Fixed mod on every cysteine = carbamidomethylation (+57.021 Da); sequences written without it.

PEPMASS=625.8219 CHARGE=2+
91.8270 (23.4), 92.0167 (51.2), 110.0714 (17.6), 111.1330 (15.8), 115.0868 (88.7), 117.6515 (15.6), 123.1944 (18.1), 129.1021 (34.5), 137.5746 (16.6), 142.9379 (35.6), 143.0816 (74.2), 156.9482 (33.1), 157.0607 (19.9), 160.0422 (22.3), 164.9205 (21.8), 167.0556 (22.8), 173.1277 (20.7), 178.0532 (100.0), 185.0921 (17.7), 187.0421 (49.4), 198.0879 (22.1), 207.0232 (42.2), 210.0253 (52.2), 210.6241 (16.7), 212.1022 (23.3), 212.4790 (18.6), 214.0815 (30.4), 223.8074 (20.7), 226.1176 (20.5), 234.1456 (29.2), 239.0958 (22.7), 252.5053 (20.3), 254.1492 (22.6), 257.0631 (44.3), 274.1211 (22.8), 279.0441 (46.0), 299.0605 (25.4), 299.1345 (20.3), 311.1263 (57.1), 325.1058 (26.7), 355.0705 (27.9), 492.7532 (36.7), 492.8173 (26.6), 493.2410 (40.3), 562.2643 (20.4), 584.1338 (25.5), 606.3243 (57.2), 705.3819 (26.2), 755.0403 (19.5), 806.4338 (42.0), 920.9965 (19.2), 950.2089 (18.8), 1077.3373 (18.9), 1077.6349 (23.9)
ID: AASSGATVLCVSK
Match probability: 0.85
Close rivals: other (confidence 0.15)
Modifications: only the fixed ones; Molecular formula: C51H91N15O19S; Calculated monoisotopic mass: 1249.6336 Da; Error: -3.5 ppm; Bond coverage: 6 of 12; Protein match: Thiol peroxidase (tpx, A0QXZ5); Position in protein: 71-83; Taxon: Mycolicibacterium smegmatis
Peak assignments:
91.8270 (23.4) <?>, 92.0167 (51.2) <?>, 110.0714 (17.6) <?>, 111.1330 (15.8) <?>, 115.0868 (88.7) <a2+>, 117.6515 (15.6) <?>, 123.1944 (18.1) <?>, 129.1021 (34.5) <y1-H2O+>, 137.5746 (16.6) <?>, 142.9379 (35.6) <?>, 143.0816 (74.2) <b2+>, 156.9482 (33.1) <?>, 157.0607 (19.9) <?>, 160.0422 (22.3) <?>, 164.9205 (21.8) <?>, 167.0556 (22.8) <?>, 173.1277 (20.7) <?>, 178.0532 (100.0) <?>, 185.0921 (17.7) <?>, 187.0421 (49.4) <?>, 198.0879 (22.1) <?>, 207.0232 (42.2) <?>, 210.0253 (52.2) <?>, 210.6241 (16.7) <?>, 212.1022 (23.3) <b3-H2O+>, 212.4790 (18.6) <?>, 214.0815 (30.4) <?>, 223.8074 (20.7) <?>, 226.1176 (20.5) <?>, 234.1456 (29.2) <y2+>, 239.0958 (22.7) <?>, 252.5053 (20.3) <?>, 254.1492 (22.6) <?>, 257.0631 (44.3) <?>, 274.1211 (22.8) <?>, 279.0441 (46.0) <?>, 299.0605 (25.4) <?>, 299.1345 (20.3) <b4-H2O+>, 311.1263 (57.1) <?>, 325.1058 (26.7) <?>, 355.0705 (27.9) <?>, 492.7532 (36.7) <?>, 492.8173 (26.6) <?>, 493.2410 (40.3) <y4+>, 562.2643 (20.4) <?>, 584.1338 (25.5) <?>, 606.3243 (57.2) <y5+>, 705.3819 (26.2) <y6+>, 755.0403 (19.5) <?>, 806.4338 (42.0) <y7+>, 920.9965 (19.2) <?>, 950.2089 (18.8) <?>, 1077.3373 (18.9) <?>, 1077.6349 (23.9) <?>

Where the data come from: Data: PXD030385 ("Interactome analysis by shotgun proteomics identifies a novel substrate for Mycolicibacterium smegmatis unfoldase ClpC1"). Origin (species): Mycolicibacterium smegmatis MC2 155. Experimental condition: strain: MC2155; treatment: anti-FLAG co-immunoprecipitation. Protein cleavage by trypsin. MS/MS acquired on Q Exactive.